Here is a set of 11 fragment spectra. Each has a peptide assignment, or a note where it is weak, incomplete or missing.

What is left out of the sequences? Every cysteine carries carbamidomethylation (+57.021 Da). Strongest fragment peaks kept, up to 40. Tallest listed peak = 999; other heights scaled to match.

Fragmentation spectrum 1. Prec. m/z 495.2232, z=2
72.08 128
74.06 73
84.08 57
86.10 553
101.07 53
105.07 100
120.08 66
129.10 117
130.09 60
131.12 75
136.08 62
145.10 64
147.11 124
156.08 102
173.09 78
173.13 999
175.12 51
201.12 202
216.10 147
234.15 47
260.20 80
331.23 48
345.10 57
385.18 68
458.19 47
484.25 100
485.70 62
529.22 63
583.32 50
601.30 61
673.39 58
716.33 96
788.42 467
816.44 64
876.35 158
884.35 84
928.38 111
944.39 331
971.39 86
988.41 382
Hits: {"ICDFGYSK": "99%"}
Monoisotopic mass: 988.4324 Da
Order not shown by the fragments: F4-Y6
Ions assigned: 84.08 = imm K-NH3, 86.10 = imm L/I, 120.08 = imm F, 129.10 = y1-H2O, 130.09 = y1-NH3, 136.08 = imm Y, 147.11 = y1, 234.15 = y2, 601.30 = y5, 716.33 = y6, 876.35 = y7

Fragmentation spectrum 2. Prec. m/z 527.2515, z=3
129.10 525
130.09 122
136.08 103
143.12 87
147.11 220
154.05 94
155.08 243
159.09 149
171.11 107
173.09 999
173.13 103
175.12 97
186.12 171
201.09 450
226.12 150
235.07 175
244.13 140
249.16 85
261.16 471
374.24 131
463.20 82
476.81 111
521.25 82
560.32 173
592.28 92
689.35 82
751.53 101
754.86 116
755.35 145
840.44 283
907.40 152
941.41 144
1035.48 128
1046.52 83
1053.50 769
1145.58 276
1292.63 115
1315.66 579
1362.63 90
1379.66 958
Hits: {"AESM[Oxidation]VDKNEWINK": "99%"}
Monoisotopic mass: 1578.7348 Da
Order not shown by the fragments: D6-N8
Ions assigned: 129.10 = y1-H2O, 130.09 = y1-NH3, 147.11 = y1, 159.09 = imm W, 173.09 = a2, 201.09 = b2, 235.07 = int. SM[Oxidation], 244.13 = y2-NH3, 261.16 = y2, 374.24 = y3, 521.25 = parent-H2O^3, 560.32 = y4, 689.35 = y5, 754.86 = y12^2, 1046.52 = y8, 1145.58 = y9, 1292.63 = y10, 1315.66 = y11-CH4SO, 1362.63 = y11-NH3, 1379.66 = y11

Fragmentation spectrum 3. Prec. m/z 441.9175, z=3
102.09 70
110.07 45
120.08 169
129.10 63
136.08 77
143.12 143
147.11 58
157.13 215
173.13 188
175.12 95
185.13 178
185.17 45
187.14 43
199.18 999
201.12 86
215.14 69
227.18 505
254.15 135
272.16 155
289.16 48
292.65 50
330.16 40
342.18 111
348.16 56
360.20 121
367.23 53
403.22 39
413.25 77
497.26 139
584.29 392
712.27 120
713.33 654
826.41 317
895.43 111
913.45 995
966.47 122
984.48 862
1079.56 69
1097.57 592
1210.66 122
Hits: {"ILLASIESHANR": "99%"}
Monoisotopic mass: 1322.7306 Da
Order not shown by the fragments: none
Ions assigned: 110.07 = imm H, 157.13 = int. LA-CO, 173.13 = int. SI-CO, 175.12 = y1, 185.13 = int. LA, 199.18 = a2, 201.12 = int. SI, 227.18 = b2, 254.15 = int. LAS-H2O, 272.16 = int. LAS, 289.16 = y2, 292.65 = y5^2, 330.16 = int. SIE, 348.16 = y6-H2O^2, 360.20 = y3, 497.26 = y4, 584.29 = y5, 713.33 = y6, 826.41 = y7, 895.43 = y8-H2O, 913.45 = y8, 966.47 = y9-H2O, 984.48 = y9, 1079.56 = y10-H2O, 1097.57 = y10, 1210.66 = y11

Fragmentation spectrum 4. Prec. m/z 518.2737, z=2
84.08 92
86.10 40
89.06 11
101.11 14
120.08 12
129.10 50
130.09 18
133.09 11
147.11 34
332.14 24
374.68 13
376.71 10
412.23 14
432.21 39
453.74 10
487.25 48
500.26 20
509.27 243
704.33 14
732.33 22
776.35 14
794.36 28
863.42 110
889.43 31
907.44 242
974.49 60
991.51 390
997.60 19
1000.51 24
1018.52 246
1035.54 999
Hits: {"KIEEM[Oxidation]ELK": "65%", "KLEEIEM[Oxidation]K": "20%", "KIEIEM[Oxidation]EK": "10%"}
Ions assigned, taking the likeliest candidate: 84.08 = imm K-NH3, 86.10 = imm L/I, 101.11 = a1, 129.10 = y1-H2O, 130.09 = y1-NH3, 147.11 = y1, 509.27 = parent-H2O^2, 776.35 = b6, 794.36 = y6, 889.43 = b7, 907.44 = y7, 1035.54 = parent

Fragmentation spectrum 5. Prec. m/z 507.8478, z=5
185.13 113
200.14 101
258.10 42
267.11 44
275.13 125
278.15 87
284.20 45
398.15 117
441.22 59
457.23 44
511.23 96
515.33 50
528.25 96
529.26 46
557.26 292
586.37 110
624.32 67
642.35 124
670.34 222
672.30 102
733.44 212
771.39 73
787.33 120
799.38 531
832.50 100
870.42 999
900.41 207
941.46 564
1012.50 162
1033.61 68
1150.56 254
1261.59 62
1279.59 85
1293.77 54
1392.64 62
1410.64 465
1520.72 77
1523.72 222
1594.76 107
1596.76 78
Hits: {"HHPGQIEAAAIMEHILDGSSYMK": "99%"}
Monoisotopic mass: 2534.2046 Da
Order not shown by the fragments: P3-Q5, H14-I15, G18-S19, M22-K23
Ions assigned: 185.13 = int. AI, 267.11 = int. EH, 275.13 = b2, 278.15 = y2, 398.15 = int. MEH, 441.22 = y3, 511.23 = int. IMEH, 528.25 = y4, 529.26 = a5, 557.26 = b5, 642.35 = a6, 670.34 = b6, 672.30 = y6, 771.39 = a7, 787.33 = y7, 799.38 = b7, 870.42 = b8, 900.41 = y8, 941.46 = b9, 1012.50 = b10, 1150.56 = y10, 1261.59 = y11-H2O, 1279.59 = y11, 1392.64 = y12-H2O, 1410.64 = y12, 1523.72 = y13, 1594.76 = y14

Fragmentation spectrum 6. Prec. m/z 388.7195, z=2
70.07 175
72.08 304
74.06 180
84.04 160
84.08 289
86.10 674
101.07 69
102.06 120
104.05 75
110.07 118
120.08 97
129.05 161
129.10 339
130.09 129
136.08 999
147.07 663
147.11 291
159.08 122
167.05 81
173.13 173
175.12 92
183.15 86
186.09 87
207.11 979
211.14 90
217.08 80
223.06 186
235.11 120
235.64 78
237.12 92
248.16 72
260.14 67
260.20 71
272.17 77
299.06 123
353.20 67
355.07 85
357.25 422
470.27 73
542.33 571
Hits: {"AYGQPIK": "98%"}
Monoisotopic mass: 775.4228 Da
Order not shown by the fragments: G3-Q4
Ions assigned: 70.07 = imm P, 84.04 = imm Q-NH3, 84.08 = imm K-NH3, 86.10 = imm L/I, 101.07 = imm Q, 129.10 = y1-H2O, 130.09 = y1-NH3, 136.08 = imm Y, 147.11 = y1, 183.15 = int. PI-CO, 186.09 = int. GQ, 207.11 = a2, 211.14 = int. PI, 235.11 = b2, 260.20 = y2, 353.20 = y6^2, 357.25 = y3, 542.33 = y5

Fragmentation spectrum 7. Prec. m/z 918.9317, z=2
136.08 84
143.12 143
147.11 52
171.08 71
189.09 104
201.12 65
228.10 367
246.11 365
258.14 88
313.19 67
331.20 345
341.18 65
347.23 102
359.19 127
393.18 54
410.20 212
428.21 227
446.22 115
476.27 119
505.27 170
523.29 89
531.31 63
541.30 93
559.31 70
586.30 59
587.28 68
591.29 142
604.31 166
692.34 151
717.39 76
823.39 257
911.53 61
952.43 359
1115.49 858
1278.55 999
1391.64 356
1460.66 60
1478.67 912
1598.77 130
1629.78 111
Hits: {"STGISLYYEMTDESLK": "99%"}
Monoisotopic mass: 1835.8499 Da
Protein: Elongation factor 2 (LOS1, Q9ASR1)
Residues: 72-87
Protein's organism: Arabidopsis thaliana
Order not shown by the fragments: S1-T2, S14-L15
Ions assigned: 136.08 = imm Y, 147.11 = y1, 171.08 = b2-H2O, 189.09 = b2, 201.12 = int. IS, 228.10 = b3-H2O, 246.11 = b3, 258.14 = int. GIS, 331.20 = a4, 341.18 = b4-H2O, 347.23 = y3, 359.19 = b4, 428.21 = b5-H2O, 446.22 = b5, 476.27 = y4, 531.31 = a6, 541.30 = b6-H2O, 559.31 = b6, 591.29 = y5, 692.34 = y6, 823.39 = y7, 952.43 = y8, 1115.49 = y9, 1278.55 = y10, 1391.64 = y11, 1460.66 = y12-H2O, 1478.67 = y12

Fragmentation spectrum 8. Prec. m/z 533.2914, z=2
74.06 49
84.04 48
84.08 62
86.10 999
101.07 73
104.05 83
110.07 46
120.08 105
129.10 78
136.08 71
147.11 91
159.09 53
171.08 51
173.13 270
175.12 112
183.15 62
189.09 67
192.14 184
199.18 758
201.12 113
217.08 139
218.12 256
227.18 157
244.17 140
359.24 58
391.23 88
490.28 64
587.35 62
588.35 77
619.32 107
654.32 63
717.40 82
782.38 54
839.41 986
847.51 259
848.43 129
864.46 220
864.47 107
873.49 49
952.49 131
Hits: {"IIGYEMAIR": "99%"}
Monoisotopic mass: 1064.5689 Da
Order not shown by the fragments: A7-I8
Ions assigned: 84.04 = imm E-H2O, 86.10 = imm L/I, 104.05 = imm M, 136.08 = imm Y, 175.12 = y1, 199.18 = a2, 227.18 = b2, 359.24 = y3, 490.28 = y4, 619.32 = y5, 782.38 = y6, 839.41 = y7, 952.49 = y8

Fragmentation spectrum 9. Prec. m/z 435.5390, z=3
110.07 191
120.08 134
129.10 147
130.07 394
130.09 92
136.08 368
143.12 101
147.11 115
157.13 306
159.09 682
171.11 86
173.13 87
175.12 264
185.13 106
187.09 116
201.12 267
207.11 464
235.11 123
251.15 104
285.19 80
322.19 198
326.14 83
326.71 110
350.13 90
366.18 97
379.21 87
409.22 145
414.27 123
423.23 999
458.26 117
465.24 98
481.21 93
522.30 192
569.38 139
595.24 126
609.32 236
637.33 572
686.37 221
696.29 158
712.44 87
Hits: {"DIHDNTWTFR": "99%"}
Monoisotopic mass: 1303.5945 Da
Order not shown by the fragments: D1-H3
Ions assigned: 110.07 = imm H, 120.08 = imm F, 159.09 = imm W, 175.12 = y1, 201.12 = a2, 251.15 = int. IH, 322.19 = y2, 366.18 = b3, 423.23 = y3, 481.21 = b4, 595.24 = b5, 609.32 = y4, 696.29 = b6

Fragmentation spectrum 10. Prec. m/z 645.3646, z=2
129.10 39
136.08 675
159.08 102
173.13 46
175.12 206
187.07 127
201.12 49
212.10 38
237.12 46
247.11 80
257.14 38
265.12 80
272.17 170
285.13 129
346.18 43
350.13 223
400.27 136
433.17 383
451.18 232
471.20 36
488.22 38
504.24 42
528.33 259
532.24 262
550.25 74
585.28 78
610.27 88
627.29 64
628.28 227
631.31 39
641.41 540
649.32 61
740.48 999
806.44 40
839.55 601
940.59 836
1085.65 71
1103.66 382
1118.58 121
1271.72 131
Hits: {"DAYTVVIQKPR": "99%"}
Monoisotopic mass: 1288.7139 Da
Order not shown by the fragments: D1-A2
Ions assigned: 136.08 = imm Y, 159.08 = a2, 173.13 = int. TV-CO, 175.12 = y1, 187.07 = b2, 201.12 = int. TV, 237.12 = int. YT-CO, 247.11 = int. YT-H2O, 265.12 = int. YT, 272.17 = y2, 350.13 = b3, 400.27 = y3, 433.17 = b4-H2O, 451.18 = b4, 528.33 = y4, 532.24 = b5-H2O, 550.25 = b5, 631.31 = b6-H2O, 641.41 = y5, 649.32 = b6, 740.48 = y6, 839.55 = y7, 940.59 = y8, 1085.65 = y9-H2O, 1103.66 = y9

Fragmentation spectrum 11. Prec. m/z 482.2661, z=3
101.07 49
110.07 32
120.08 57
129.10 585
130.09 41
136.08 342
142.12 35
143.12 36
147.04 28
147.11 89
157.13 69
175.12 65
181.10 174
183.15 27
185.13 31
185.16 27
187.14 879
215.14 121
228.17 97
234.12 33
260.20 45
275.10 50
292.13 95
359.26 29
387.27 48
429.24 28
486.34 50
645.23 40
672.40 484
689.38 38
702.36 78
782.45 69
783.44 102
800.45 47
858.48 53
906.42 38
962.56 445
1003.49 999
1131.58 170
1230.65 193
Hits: {"TIVKPGCSQDVLK": "99%"}
Monoisotopic mass: 1443.7756 Da
Order not shown by the fragments: T1-I2, G6-C7, S8-D10
Ions assigned: 101.07 = imm Q, 129.10 = y1-H2O, 130.09 = y1-NH3, 147.11 = y1, 187.14 = a2, 215.14 = b2, 228.17 = int. VK, 260.20 = y2, 359.26 = y3, 689.38 = y6, 906.42 = y8, 1003.49 = y9, 1131.58 = y10, 1230.65 = y11

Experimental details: Sample from Arabidopsis thaliana. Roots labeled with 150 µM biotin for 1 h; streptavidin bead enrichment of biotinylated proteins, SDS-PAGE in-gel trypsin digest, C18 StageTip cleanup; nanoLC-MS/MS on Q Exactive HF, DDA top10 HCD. Proteins were proteolysed with trypsin. Which instrument? Q Exactive HF. Fragment m/z values are singly charged equivalents where a charge could be assigned, and as recorded otherwise.